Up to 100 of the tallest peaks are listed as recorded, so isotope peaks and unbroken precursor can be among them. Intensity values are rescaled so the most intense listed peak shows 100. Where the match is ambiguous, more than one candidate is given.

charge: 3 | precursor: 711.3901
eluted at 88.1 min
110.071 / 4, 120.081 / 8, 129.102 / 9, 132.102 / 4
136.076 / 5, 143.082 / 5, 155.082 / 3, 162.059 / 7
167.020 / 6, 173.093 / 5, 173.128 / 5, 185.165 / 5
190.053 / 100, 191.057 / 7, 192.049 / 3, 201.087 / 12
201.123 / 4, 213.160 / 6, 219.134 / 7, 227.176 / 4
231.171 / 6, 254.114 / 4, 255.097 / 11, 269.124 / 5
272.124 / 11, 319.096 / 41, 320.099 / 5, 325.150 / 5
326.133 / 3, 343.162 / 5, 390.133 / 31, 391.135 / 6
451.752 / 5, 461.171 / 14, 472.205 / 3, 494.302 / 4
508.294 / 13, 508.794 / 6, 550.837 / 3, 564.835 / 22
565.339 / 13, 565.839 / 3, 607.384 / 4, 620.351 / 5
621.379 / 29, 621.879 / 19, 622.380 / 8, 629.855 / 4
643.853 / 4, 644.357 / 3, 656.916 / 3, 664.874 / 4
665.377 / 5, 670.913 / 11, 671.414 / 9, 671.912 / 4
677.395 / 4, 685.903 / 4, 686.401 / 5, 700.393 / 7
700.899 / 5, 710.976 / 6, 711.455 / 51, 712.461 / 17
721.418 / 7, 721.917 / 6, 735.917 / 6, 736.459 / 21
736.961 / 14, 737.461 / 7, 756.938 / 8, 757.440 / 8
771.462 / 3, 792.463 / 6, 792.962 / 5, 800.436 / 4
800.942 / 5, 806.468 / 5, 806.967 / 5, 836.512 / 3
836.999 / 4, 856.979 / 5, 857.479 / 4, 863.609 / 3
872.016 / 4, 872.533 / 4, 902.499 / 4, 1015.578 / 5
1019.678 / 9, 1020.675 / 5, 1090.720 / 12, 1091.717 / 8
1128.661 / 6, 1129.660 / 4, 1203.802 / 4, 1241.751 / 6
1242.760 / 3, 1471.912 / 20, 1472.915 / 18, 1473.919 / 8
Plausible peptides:
#1 [Acetyl]-M[Oxidation]EAAAEPGNLAGVRHIILVL, very high
PTMs: acetylation on the N-terminus and oxidation on M1
Chemical formula: C94H158N26O28S
Monoisotopic mass: 2131.1460 Da
Error: +1.2 ppm
Share of listed intensity explained: 50%
Bond coverage: 10 of 19
Measured neutral mass: 2131.148 Da
Order taken from the database: A5-E6, P7-N9, G12-L18
Annotated peaks:
  110.07 imm. H
  132.10 y1
  143.08 int. AA
  155.08 int. PG
  162.06 a1
  173.09 int. EA-CO
  190.05 b1
  191.06 b1 M+1
  201.09 int. EA
  213.16 y2-H2O
  227.18 int. II
  231.17 y2
  254.11 int. EAA-H2O
  255.10 b2-CH4SO
  269.12 int. PGN
  272.12 int. EAA
  319.10 b2
  320.10 b2 M+1
  326.13 b3-CH4SO
  343.16 int. EAAA
  390.13 b3
  391.14 b3 M+1
  461.17 b4
  736.46 y14 2+
  736.96 y14 2+ M+1
  737.46 y14 2+ M+2
  792.46 y15-NH3 2+
  792.96 y15-NH3 2+ M+1
  836.51 y16 2+
  872.02 y17 2+
  1019.68 y9
  1020.68 y9 M+1
  1090.72 y10
  1091.72 y10 M+1
  1203.80 y11
  1471.91 y14
  1472.92 y14 M+1
  1473.92 y14 M+2

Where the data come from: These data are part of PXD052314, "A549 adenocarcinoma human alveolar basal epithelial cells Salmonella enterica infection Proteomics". Species listed for the study: Escherichia coli and Homo sapiens. Recorded for this sample: strain: A549; material: cells. Which protease was used? None; the peptides were measured undigested. Mass spectrometer: Orbitrap Exploris 480. Fragmentation method: HCD.